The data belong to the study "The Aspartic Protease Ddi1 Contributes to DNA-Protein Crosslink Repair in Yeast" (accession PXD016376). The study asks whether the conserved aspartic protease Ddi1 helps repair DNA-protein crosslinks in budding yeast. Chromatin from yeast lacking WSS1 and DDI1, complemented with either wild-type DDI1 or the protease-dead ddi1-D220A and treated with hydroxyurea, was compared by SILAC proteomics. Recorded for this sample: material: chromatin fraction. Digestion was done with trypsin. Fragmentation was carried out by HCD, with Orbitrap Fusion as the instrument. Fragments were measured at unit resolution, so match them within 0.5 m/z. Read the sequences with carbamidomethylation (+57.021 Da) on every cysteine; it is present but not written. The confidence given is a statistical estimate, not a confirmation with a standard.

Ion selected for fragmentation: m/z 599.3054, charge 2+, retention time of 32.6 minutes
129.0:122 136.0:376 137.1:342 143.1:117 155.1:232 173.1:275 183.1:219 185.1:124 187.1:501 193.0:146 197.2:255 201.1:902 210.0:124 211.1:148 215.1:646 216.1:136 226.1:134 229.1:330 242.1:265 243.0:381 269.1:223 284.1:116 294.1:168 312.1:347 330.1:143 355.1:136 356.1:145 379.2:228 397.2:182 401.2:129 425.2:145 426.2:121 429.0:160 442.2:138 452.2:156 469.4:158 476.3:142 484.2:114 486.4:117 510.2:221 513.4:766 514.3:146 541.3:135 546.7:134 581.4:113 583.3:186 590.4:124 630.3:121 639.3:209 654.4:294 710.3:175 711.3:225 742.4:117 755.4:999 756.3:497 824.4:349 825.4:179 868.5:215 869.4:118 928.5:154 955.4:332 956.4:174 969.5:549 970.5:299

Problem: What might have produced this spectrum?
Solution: ELMNAELQNK(+8)
Posterior probability: 0.99

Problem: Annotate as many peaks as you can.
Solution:
| m/z | ion |
|---|---|
| 155.1 | y1 |
| 215.1 | a2 |
| 243.0 | b2 |
| 269.1 | y2 |
| 356.1 | b3-H2O |
| 379.2 | y3-H2O |
| 397.2 | y3 |
| 510.2 | y4 |
| 590.4 | prec-H2O(2+) |
| 639.3 | y5 |
| 710.3 | y6 |
| 824.4 | y7 |
| 825.4 | y7 iso1 |
| 955.4 | y8 |
| 956.4 | y8 iso1 |

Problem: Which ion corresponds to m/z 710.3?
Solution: The ion at m/z 710.3 is y6, corresponding to the last 6 residues (AELQNK), charge 1+.

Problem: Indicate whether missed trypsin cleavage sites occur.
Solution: Count: 0.

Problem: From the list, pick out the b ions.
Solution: b2.